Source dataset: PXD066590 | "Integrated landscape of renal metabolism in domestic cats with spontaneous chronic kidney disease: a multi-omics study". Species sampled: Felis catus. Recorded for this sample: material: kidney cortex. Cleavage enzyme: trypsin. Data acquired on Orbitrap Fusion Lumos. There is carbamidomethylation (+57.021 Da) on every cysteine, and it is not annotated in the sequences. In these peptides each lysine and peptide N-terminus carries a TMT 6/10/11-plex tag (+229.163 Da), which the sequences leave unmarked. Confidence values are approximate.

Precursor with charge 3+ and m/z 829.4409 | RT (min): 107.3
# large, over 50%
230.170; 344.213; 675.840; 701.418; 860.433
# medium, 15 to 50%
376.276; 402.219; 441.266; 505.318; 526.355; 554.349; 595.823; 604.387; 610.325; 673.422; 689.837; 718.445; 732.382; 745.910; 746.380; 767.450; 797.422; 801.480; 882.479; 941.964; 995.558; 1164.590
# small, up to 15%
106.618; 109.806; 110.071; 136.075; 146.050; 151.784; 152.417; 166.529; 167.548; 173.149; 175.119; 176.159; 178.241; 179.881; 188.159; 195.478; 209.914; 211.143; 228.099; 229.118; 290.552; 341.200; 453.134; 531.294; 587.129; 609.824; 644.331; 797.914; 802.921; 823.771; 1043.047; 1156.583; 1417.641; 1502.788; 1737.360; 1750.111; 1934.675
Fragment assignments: 230.170 [whole tag] | 860.433 [b11++] | 689.837 [b8++] | 746.380 [b9++] | 505.318 [y2+] | 767.450 [y4+] | 376.276 [y1+] | 882.479 [y5+] | 604.387 [y3+] | 995.558 [y6+] | 402.219 [b2+] | 941.964 [b12++] | 802.921 [b10++] | 1043.047 [y13++] | 609.824 [b7++] | 823.771 [precursor-NH3+++] | 136.075 [imm Y]
Interpretation: GDNKESECIIDYVEK (0.99)
Matched intensity: 42%; Bond coverage: 9 of 14; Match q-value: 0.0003; Protein match: 10-formyltetrahydrofolate dehydrogenase (ALDH1L1, A0ABI7XFW3); Protein's organism: Felis catus; Measured neutral mass: 2485.301 Da; Residues the ladder does not order: G1-D2, N3-E7